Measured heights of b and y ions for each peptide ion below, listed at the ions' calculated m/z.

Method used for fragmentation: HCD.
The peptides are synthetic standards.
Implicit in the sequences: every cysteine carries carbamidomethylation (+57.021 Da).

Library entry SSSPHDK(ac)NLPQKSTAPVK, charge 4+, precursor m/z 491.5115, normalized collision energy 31
[147.113 65.0] "y1"
[175.071 37.0] "b2"
[246.181 4.0] "y2"
[343.234 24.0] "y3"
[365.727 6.0] "y7^2"
[414.271 13.0] "y4"
[478.282 66.0] "y9^2"
[515.319 11.0] "y5"
[535.630 84.0] "y14^3"
[567.981 100.0] "y15^3"
[596.992 61.0] "y16^3"
[602.351 42.0] "y6"
[626.002 49.0] "y17^3"
[676.898 6.0] "y12^2"
[681.344 5.0] "b12^2"
[730.446 23.0] "y7"
[734.412 22.0] "y13^2"
[802.941 26.0] "y14^2"
[851.468 12.0] "y15^2"
[858.504 5.0] "y8"
[955.557 29.0] "y9"
[1008.474 10.0] "b9"

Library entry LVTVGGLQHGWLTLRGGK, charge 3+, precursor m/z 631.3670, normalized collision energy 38
[131.081 4.0] "y3^2"
[147.113 14.0] "y1"
[204.134 2.0] "y2"
[213.160 58.0] "b2"
[261.156 10.0] "y3"
[314.207 14.0] "b3"
[417.257 10.0] "y4"
[530.341 11.0] "y5"
[562.820 33.0] "y10^2"
[626.849 2.0] "y11^2"
[631.389 42.0] "y6"
[683.391 7.0] "y12^2"
[711.902 11.0] "y13^2"
[740.413 59.0] "y14^2"
[744.473 26.0] "y7"
[789.947 16.0] "y15^2"
[840.471 31.0] "y16^2"
[930.552 29.0] "y8"
[987.573 100.0] "y9"
[1124.632 62.0] "y10"
[1252.691 14.0] "y11"
[1479.818 6.0] "y14"

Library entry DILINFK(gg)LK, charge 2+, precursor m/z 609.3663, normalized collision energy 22
[147.113 7.0] "y1"
[229.118 58.0] "b2"
[260.197 6.0] "y2"
[342.202 78.0] "b3"
[438.769 5.0] "y6^2"
[455.286 26.0] "b4"
[495.311 83.0] "y7^2"
[502.335 10.0] "y3"
[551.853 4.0] "y8^2"
[569.329 5.0] "b5"
[649.403 19.0] "y4"
[716.398 4.0] "b6"
[763.446 100.0] "y5"
[876.530 76.0] "y6"
[958.536 3.0] "b7"
[989.614 54.0] "y7"
[1071.620 7.0] "b8"